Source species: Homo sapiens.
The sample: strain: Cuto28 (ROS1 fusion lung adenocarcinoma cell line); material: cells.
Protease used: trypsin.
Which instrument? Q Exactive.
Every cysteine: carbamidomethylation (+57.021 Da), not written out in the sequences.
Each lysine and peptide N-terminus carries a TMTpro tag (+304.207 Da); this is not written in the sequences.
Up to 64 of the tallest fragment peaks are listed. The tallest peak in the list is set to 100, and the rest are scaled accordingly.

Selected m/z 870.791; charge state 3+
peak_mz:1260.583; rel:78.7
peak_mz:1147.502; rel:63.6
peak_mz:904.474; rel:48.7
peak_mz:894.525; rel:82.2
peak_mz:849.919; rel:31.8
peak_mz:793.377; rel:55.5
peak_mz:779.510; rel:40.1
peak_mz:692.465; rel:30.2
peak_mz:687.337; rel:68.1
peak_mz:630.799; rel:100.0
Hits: {"VENGAEY[+79.9663]ILETIDSLQK": "fairly high"}
Mods: phosphorylation on Y7 | Theoretical neutral mass: 2609.3487 Da | Bond coverage: 5 of 16 | Species: Homo sapiens | Observed mass: 2609.351 Da | Residues whose order the peaks leave open: V1-E6, L9-I12, D13-S14, L15-K17
Peaks accounted for: y3 (692.47), y5 (894.53), b6 (904.47), b7 (1147.50), b8 (1260.58)